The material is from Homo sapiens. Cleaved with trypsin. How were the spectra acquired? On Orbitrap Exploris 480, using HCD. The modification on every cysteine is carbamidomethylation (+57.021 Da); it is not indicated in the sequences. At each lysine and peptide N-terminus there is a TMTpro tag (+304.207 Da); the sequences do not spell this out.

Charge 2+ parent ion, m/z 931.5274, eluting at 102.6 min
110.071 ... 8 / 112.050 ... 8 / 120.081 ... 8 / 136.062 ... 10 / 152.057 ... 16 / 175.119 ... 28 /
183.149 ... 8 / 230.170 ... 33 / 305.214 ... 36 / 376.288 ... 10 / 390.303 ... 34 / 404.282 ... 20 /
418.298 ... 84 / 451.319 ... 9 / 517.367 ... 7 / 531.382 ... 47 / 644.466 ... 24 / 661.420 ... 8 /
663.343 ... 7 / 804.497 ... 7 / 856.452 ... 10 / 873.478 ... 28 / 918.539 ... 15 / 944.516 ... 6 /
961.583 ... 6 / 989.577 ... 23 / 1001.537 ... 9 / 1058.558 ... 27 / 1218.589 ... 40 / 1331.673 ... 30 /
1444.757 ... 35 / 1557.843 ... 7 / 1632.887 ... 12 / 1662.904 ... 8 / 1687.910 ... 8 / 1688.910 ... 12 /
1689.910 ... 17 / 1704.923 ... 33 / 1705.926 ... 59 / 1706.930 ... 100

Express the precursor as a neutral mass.
Applying (m/z − 1.00728) × 2 yields 1861.040 Da.

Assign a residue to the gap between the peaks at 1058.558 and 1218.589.
Delta = 160.031; match: cysteine (C) with carbamidomethylation (residue mass 160.031).

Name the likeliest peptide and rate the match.
LLLCGGAPLSATTQR
P(correct): 99%
Alternatives: nothing close

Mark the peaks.
175.119 y1, 305.214 intact tag, 390.303 a1, 418.298 b1, 531.382 b2, 644.466 b3, 663.343 y6, 804.497 b4, 856.452 y8-NH3, 873.478 y8, 918.539 b6, 944.516 y9, 961.583 a7, 989.577 b7, 1001.537 y10, 1058.558 y11, 1218.589 y12, 1331.673 y13, 1444.757 y14

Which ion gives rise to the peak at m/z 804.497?
The ion b4 gives the peak at m/z 804.497; it corresponds to the first 4 residues (LLLC), charge 1+.